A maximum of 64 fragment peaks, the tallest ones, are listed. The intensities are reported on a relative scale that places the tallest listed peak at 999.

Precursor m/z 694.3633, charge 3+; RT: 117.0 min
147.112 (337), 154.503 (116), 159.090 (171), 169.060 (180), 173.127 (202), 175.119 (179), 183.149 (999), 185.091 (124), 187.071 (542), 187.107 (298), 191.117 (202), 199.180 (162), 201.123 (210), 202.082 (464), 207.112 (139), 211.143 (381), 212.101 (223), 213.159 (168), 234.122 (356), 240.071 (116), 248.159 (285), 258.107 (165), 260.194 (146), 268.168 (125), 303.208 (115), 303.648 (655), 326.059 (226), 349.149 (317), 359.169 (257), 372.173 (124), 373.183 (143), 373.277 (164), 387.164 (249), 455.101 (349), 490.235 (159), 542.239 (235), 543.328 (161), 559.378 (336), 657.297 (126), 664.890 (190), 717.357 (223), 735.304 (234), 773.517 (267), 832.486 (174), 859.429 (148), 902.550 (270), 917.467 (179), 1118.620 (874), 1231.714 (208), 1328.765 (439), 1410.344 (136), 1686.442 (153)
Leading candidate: EGAFSNFPISEETIK(cm)LLK
Match confidence: moderate, 75%
Lower-ranked matches: other [very weak, 25%]
Precursor neutral mass: 2080.068 Da
Annotation:
147.11: y1+
169.06: b2-H2O+
187.07: b2+
258.11: b3+
260.19: y2+
349.15: int. FSN
359.17: int. NFP
373.28: y3+
387.16: b4-H2O+
559.38: y4+
664.89: y11++
735.30: b7-H2O+
773.52: y6+
902.55: y7+
1118.62: y9+
1231.71: y10+
1328.77: y11+

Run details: Species in the dataset: Caenorhabditis elegans and Homo sapiens. Peptides were generated by digestion with trypsin. Instrument and fragmentation method: Q Exactive HF, HCD.